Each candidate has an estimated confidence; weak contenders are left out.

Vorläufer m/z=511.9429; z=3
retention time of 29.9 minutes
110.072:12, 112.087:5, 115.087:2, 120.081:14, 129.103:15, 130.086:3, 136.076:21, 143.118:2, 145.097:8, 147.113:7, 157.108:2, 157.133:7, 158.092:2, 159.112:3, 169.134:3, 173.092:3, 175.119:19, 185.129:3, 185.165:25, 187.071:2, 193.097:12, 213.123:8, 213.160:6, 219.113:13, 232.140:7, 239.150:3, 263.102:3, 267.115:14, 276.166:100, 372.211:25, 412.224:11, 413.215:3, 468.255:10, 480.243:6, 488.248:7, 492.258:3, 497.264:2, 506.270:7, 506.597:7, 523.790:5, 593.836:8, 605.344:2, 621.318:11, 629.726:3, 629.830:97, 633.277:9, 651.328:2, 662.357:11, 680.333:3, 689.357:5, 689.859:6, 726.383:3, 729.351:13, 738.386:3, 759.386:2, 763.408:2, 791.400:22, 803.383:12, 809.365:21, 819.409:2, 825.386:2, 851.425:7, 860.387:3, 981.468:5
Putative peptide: RFTSLGEVRPDTR
Probability correct: 99%
Modifications: none
Elemental formula: C65H108N22O21
Calculated mass: 1532.8059 Da
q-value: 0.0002
Measured neutral mass: 1532.807 Da
Order not shown by the fragments: F2-S4, V8-R9, P10-D11
Fragment assignments: 175.119 (y1 +R) | 276.166 (y2 +T) | 488.248 (y4 +PD) | 372.211 (y6^2 +VR) | 689.357 (y12^2) | 492.258 (b4) | 605.344 (b5 +L) | 662.357 (b6 +G) | 791.400 (b7 +E) | 523.790 (b9^2 +VR) | 629.830 (b11^2 +PD) | 157.108 (y1-H2O) | 158.092 (y1-NH3) | 726.383 (y6-NH3) | 621.318 (b11-NH3^2) | 763.408 (a7) | 506.270 (parent-NH3^3) | 187.071 (internal GE) | 468.255 (internal VRPD) | 112.087 (imm(R-NH3)) | 120.081 (imm(F)) | 689.859 (y12^2 isotope)

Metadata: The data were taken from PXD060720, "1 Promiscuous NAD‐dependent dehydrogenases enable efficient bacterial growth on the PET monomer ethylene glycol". Sample origin: Paracoccus denitrificans SD1. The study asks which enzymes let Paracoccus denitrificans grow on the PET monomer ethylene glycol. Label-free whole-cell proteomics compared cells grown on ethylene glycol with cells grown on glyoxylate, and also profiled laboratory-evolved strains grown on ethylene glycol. Proteins were cut into peptides with trypsin. Mass spectrometer Orbitrap Exploris 480, fragmentation HCD.